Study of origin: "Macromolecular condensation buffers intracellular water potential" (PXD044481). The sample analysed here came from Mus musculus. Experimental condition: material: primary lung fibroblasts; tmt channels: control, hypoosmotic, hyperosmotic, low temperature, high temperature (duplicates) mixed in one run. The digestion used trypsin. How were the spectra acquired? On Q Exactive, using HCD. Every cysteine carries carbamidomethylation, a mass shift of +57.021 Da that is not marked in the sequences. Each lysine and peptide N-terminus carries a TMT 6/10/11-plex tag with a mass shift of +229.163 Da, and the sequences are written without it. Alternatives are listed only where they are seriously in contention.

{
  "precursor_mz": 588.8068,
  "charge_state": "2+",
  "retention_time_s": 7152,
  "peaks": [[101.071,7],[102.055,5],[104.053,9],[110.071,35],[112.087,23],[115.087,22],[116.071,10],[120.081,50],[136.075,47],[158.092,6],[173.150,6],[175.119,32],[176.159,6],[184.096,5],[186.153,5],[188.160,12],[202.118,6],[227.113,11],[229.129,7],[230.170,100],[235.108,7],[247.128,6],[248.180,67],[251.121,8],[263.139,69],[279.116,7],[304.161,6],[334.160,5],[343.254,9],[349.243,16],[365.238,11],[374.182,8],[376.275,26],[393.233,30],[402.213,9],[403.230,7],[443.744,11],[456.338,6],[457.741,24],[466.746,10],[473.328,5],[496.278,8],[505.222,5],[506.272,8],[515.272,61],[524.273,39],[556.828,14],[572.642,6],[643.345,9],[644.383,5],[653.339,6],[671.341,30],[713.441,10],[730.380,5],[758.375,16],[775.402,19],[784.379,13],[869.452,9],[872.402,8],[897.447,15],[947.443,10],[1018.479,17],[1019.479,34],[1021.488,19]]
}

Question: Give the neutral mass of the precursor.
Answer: The m/z less the proton mass (1.00728), all multiplied by 2, is 1175.599 Da.

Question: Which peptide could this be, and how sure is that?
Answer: YMFSRPF (0.95)

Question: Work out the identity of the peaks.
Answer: 230.17 tag ion; 263.14 y2; 120.08 Imm-F; 136.08 Imm-Y; 524.27 b2; 393.23 b1; 671.34 b3; 457.74 b5^2; 112.09 Imm-R-NH3; 758.38 b4; 897.45 b5-NH3; 784.38 y6; 365.24 a1; 104.05 Imm-M; 643.35 a3; 402.21 y3-NH3; 506.27 y4; 496.28 a2; 653.34 y5; 730.38 a4

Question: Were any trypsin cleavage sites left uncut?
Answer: Zero missed sites.